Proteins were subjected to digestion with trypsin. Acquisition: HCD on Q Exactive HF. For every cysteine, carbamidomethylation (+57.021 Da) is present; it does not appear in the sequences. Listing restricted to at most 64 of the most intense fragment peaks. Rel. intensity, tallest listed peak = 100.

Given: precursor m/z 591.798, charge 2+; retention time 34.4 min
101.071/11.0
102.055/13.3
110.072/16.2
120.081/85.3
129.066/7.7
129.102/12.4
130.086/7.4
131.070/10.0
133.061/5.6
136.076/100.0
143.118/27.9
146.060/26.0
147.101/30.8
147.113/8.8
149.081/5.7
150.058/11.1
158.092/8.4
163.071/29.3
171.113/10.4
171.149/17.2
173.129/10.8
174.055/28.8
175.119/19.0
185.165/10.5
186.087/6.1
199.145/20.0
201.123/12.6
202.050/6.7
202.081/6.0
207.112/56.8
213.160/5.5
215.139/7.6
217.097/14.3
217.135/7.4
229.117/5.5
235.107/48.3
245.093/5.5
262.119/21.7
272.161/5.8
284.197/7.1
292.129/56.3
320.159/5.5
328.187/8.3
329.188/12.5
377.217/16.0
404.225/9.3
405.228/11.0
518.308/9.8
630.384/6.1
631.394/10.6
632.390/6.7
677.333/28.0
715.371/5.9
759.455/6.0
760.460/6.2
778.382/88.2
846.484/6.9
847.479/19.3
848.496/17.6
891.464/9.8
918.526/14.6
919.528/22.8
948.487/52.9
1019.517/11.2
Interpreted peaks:
m/z 175.119: y1
m/z 677.333: y6
m/z 778.382: y7
m/z 891.464: y8
m/z 948.487: y9
m/z 1019.517: y10
m/z 235.107: b2
m/z 292.129: b3
m/z 158.092: y1-NH3
m/z 217.097: b2-H2O
m/z 207.112: a2
m/z 101.071: AG-CO internal
m/z 129.066: AG internal
m/z 143.118: GI-CO internal
m/z 171.113: GI internal
m/z 215.139: IT internal
m/z 272.161: GIT internal
m/z 120.081: Imm-F
m/z 136.076: Imm-Y
Best hit: YAGITSPFGNR - confident
Mods: none
Theoretical neutral mass: 1181.5829 Da
Intensity explained: 54%
Bonds covered: 6 of 10
Measured neutral mass: 1181.581 Da
Order not shown by the fragments: S6-N10